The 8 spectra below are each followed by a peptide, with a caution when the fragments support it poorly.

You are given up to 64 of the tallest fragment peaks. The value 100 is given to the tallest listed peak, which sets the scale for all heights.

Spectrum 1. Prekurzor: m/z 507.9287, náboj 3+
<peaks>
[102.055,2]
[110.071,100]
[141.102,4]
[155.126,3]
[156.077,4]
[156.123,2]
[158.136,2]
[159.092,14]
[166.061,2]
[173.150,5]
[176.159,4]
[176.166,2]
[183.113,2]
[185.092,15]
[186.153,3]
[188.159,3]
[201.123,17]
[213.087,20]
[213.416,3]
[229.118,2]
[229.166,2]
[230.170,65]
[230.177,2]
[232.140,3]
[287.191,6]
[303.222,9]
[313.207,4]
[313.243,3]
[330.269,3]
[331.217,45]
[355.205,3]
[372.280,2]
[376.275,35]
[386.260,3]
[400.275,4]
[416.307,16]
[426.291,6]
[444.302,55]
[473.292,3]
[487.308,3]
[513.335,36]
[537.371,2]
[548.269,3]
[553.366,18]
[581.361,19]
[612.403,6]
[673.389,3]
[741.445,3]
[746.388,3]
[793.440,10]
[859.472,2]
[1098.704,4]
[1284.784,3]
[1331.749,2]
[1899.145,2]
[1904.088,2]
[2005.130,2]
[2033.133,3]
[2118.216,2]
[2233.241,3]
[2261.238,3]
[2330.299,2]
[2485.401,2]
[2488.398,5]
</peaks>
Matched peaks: 159.092 (imm(W)), 230.170 (tag ion), 232.140 (y2), 287.191 (b1), 548.269 (b3)
Proposed peptide: [+229.1629]-GTC[+57.0215]WQTVIDGR
Confidence in the match: moderate
Precursor neutral mass: 1520.764 Da

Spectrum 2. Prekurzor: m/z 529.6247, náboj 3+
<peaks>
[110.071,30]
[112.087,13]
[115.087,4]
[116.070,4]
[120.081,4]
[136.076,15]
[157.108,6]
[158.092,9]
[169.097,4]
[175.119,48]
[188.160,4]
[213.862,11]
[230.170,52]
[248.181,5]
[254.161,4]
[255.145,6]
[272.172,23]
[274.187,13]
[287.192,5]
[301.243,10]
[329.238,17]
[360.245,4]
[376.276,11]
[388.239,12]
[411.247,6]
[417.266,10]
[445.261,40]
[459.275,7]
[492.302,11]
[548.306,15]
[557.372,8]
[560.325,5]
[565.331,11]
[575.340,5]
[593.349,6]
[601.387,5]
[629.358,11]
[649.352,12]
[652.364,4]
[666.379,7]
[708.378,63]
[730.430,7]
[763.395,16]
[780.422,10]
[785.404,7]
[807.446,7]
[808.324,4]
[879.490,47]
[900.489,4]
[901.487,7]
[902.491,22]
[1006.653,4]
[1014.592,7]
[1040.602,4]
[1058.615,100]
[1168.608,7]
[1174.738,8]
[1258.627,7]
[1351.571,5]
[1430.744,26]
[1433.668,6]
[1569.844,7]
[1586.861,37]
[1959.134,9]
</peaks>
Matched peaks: 110.071 (imm(H)), 112.087 (imm(R-NH3)), 136.076 (imm(Y)), 157.108 (y1-H2O), 158.092 (y1-NH3), 175.119 (y1), 230.170 (tag ion), 254.161 (y2-H2O), 255.145 (y2-NH3), 272.172 (y2), 301.243 (a1), 329.238 (b1), 411.247 (y3-NH3), 492.302 (b2), 548.306 (y4-NH3), 565.331 (y4), 575.340 (b3-H2O), 593.349 (b3), 649.352 (y5-NH3), 666.379 (y5), 708.378 (b4), 763.395 (y6-NH3), 780.422 (y6), 807.446 (b5), 879.490 (y7), 1258.627 (y10), 1586.861 (prec)
Proposed peptide: [+229.1629]-VYTDVNTHRPR
Confidence in the match: very high
Calculated monoisotopic mass: 1585.8528 Da | Explained intensity: 55% | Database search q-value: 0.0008 | Precursor neutral mass: 1585.852 Da | Order not fixed by the main ion series: H8-R9

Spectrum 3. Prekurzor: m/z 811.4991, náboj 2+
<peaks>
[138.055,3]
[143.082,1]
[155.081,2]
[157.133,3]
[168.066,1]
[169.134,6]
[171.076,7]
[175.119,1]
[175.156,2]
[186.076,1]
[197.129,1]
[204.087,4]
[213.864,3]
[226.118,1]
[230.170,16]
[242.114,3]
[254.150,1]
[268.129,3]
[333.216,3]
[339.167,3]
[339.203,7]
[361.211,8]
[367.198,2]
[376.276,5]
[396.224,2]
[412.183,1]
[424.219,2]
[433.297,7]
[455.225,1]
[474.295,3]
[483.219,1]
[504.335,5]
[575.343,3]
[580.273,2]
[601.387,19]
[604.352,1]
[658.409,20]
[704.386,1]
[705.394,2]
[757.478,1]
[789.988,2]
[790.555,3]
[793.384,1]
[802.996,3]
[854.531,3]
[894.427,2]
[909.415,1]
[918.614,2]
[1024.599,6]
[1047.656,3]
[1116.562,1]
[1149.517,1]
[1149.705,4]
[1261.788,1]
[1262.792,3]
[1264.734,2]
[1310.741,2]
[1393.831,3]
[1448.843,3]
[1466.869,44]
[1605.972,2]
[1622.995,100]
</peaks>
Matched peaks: 230.170 (tag ion), 333.216 (a1), 361.211 (b1), 376.276 (y1), 474.295 (b2), 575.343 (b3), 704.386 (b4), 790.555 (y3), 918.614 (y4), 1047.656 (y5), 1261.788 (y7)
Proposed peptide: [+229.1629]-MLTEQGK[+229.1629]K[+229.1629]
Confidence in the match: high
Calculated monoisotopic mass: 1620.9841 Da | Explained intensity: 14% | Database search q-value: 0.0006 | Source protein: NAD(P) transhydrogenase, mitochondrial (NNT, Q13423) | Precursor neutral mass: 1620.984 Da | Order not fixed by the main ion series: G6-K7

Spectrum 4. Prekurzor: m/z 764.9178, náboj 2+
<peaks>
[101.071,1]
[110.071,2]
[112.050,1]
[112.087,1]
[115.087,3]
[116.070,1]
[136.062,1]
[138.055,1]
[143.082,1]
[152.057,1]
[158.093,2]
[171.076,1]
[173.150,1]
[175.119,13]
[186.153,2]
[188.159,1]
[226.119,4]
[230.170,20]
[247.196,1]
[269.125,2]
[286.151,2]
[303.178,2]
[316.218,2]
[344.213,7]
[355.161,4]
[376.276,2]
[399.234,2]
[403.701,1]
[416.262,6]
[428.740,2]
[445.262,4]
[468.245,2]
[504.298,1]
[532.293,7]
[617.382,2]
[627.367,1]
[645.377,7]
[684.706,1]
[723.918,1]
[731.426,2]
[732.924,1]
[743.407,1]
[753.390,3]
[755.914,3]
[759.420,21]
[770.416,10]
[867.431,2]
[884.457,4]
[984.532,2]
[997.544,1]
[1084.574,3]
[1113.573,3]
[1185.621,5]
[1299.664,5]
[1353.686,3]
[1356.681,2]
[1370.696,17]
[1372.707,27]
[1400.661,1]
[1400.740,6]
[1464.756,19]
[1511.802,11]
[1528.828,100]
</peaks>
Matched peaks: 101.071 (imm(Q)), 112.087 (imm(R-NH3)), 158.093 (y1-NH3), 175.119 (y1), 230.170 (tag ion), 286.151 (y2-NH3), 303.178 (y2), 316.218 (a1), 344.213 (b1), 355.161 (int PQE), 399.234 (y3-NH3), 416.262 (y3), 445.262 (b2), 468.245 (int PQEL), 504.298 (a3), 532.293 (b3), 617.382 (a4), 627.367 (b4-H2O), 645.377 (b4), 731.426 (a5), 753.390 (y6-NH3), 755.914 (prec-H2O²⁺), 759.420 (b5), 770.416 (y6), 867.431 (y7-NH3), 884.457 (y7), 984.532 (b7), 997.544 (y8), 1084.574 (y9), 1113.573 (b8), 1185.621 (y10), 1528.828 (prec)
Proposed peptide: [+229.1629]-NTSLNPQELQR
Confidence in the match: very high
Calculated monoisotopic mass: 1527.8208 Da | Explained intensity: 66% | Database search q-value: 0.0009 | Source protein: RanBP-type and C3HC4-type zinc finger-containing protein 1 (RBCK1, Q9BYM8) | Precursor neutral mass: 1527.821 Da | Order not fixed by the main ion series: P6-Q7

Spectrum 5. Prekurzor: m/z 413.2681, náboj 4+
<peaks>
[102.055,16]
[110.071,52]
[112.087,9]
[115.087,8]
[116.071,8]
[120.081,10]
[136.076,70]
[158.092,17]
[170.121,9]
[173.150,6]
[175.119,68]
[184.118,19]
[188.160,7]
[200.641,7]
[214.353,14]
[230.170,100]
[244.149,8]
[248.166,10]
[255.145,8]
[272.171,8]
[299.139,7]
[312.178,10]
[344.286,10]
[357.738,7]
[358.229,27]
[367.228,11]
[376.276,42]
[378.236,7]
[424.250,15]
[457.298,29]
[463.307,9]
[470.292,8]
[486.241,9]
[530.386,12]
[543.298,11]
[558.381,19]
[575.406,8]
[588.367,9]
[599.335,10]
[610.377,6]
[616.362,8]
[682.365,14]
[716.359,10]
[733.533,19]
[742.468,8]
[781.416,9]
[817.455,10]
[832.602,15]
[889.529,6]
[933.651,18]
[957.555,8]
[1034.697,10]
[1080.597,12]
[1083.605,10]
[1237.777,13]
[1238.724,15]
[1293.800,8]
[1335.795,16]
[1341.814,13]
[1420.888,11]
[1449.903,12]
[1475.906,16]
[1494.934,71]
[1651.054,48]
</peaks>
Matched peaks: 102.055 (imm(E)), 112.087 (imm(R-NH3)), 230.170 (tag ion), 376.276 (y1), 470.292 (b2-NH3), 588.367 (a3), 599.335 (b3-NH3), 616.362 (b3), 733.533 (y2), 832.602 (y3), 933.651 (y4), 1034.697 (y5)
Proposed peptide: [+229.1629]-RTETTVK[+229.1629]K[+229.1629]
Confidence in the match: high
Calculated monoisotopic mass: 1649.0444 Da | Explained intensity: 24% | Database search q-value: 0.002 | Source protein: Catenin delta-1 (CTNND1, O60716) | Precursor neutral mass: 1649.043 Da | Order not fixed by the main ion series: R1-E3

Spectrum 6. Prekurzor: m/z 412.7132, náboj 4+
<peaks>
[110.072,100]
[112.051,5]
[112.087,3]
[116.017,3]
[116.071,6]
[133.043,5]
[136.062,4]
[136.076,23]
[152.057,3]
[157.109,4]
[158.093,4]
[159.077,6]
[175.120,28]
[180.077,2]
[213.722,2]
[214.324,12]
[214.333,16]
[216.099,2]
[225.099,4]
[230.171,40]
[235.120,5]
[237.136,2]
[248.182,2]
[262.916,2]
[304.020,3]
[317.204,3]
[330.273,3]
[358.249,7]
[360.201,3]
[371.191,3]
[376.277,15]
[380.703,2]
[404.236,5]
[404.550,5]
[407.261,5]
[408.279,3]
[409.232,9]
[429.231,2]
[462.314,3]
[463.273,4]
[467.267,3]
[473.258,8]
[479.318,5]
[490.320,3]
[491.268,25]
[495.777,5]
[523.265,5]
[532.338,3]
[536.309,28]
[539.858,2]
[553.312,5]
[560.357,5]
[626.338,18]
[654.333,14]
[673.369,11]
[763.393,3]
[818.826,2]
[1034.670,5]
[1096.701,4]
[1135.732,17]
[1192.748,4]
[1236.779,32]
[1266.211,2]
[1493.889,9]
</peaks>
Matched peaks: 110.072 (imm(H)), 133.043 (imm(C(cam))), 136.076 (imm(Y)), 225.099 (int SH), 230.171 (tag ion), 235.120 (int HP), 317.204 (b1), 376.277 (y1), 380.703 (y4²⁺), 404.236 (b2), 429.231 (y5²⁺), 463.273 (a3), 473.258 (b3-H2O), 491.268 (b3), 536.309 (y2), 626.338 (a4), 654.333 (b4), 673.369 (y3)
Proposed peptide: [+229.1629]-SSSYHPSHC[+57.0215]K[+229.1629]
Confidence in the match: very high
Calculated monoisotopic mass: 1646.8241 Da | Explained intensity: 55% | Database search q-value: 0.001 | Source protein: Isoform 2 of Afadin (AFDN, P55196-1) | Precursor neutral mass: 1646.824 Da | Order not fixed by the main ion series: none

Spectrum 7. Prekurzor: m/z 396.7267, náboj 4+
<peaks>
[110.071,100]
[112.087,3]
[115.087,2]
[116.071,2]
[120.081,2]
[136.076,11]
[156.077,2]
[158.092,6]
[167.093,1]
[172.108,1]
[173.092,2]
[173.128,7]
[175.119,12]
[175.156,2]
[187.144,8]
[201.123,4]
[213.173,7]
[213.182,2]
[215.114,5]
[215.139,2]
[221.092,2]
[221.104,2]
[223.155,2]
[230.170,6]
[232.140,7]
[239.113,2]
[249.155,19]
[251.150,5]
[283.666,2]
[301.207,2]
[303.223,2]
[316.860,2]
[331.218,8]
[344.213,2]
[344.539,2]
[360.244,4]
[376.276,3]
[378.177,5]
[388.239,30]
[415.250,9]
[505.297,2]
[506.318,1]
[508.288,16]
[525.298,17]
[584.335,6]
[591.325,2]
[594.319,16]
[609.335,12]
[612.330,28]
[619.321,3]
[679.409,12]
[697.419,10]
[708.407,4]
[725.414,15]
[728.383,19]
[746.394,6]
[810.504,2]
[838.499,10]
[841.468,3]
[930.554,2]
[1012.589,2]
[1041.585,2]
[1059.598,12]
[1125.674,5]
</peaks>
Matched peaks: 110.071 (imm(H)), 112.087 (imm(R-NH3)), 136.076 (imm(Y)), 158.092 (y1-NH3), 173.128 (int SL-CO), 175.119 (y1), 187.144 (int TL-CO), 201.123 (int SL), 215.114 (y2-NH3), 215.139 (int TL), 221.092 (int YG), 221.104 (int HT-H2O), 223.155 (int LH-CO), 230.170 (tag ion), 232.140 (y2), 239.113 (int HT), 251.150 (int LH), 303.223 (a1), 331.218 (b1), 360.244 (a2), 378.177 (y3-NH3), 388.239 (b2), 508.288 (y4), 525.298 (b3), 584.335 (a4), 591.325 (y5-H2O), 594.319 (b4-H2O), 609.335 (y5), 612.330 (b4), 697.419 (a5), 725.414 (b5), 728.383 (y6-H2O), 746.394 (y6), 810.504 (a6), 838.499 (b6), 841.468 (y7-H2O), 1041.585 (y9-H2O), 1059.598 (y9)
Proposed peptide: [+229.1629]-TGHSLLHTLYGR
Confidence in the match: very high
Calculated monoisotopic mass: 1582.8783 Da | Explained intensity: 82% | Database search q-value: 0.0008 | Source protein: Succinate dehydrogenase [ubiquinone] flavoprotein subunit, mitochondrial (SDHA, P31040) | Precursor neutral mass: 1582.878 Da | Order not fixed by the main ion series: L9-Y10

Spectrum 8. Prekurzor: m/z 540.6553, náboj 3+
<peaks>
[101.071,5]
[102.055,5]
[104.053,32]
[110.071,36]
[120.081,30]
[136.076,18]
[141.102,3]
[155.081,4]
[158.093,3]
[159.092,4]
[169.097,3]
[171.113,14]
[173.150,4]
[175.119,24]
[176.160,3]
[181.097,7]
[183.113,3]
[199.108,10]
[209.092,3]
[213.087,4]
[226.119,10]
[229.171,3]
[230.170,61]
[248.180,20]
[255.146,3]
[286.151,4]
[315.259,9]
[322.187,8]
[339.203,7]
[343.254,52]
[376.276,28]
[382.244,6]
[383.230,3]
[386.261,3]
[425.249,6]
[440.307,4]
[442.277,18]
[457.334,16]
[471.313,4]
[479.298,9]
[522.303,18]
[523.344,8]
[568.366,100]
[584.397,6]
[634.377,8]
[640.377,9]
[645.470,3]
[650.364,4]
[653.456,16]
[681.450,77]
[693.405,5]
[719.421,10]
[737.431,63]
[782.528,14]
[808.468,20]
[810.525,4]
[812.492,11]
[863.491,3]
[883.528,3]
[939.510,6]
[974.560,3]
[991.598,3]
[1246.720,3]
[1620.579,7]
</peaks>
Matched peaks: 101.071 (imm(Q)), 104.053 (imm(M)), 141.102 (int AP-CO), 155.081 (int PG), 158.093 (y1-NH3), 169.097 (int AP), 171.113 (int GL), 175.119 (y1), 181.097 (int PT-H2O), 199.108 (int PT), 226.119 (int PQ), 230.170 (tag ion), 315.259 (a1), 339.203 (int PQL), 343.254 (b1), 425.249 (y4-NH3), 440.307 (b2), 442.277 (y4), 522.303 (y5-NH3), 568.366 (b3), 640.377 (y6), 653.456 (a4), 681.450 (b4), 719.421 (y7-H2O), 737.431 (y7), 808.468 (y8), 812.492 (b5), 883.528 (b6), 939.510 (y9)
Proposed peptide: [+229.1629]-LPQLMAPTPPGLR
Confidence in the match: very high
Calculated monoisotopic mass: 1618.9432 Da | Explained intensity: 68% | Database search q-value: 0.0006 | Source protein: Dedicator of cytokinesis protein 6 (DOCK6, Q96HP0) | Precursor neutral mass: 1618.944 Da | Order not fixed by the main ion series: T8-P9, P10-L12

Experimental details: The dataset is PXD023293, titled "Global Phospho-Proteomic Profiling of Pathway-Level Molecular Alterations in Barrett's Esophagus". Sampled organism(s): Homo sapiens. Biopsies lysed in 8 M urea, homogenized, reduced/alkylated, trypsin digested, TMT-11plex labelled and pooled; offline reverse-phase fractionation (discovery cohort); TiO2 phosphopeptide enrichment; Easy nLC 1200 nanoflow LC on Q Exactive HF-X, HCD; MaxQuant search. Digestion enzyme: trypsin. Which instrument? Q Exactive HF-X. Where isotope peaks gave a fragment's charge, it was converted to its singly charged m/z.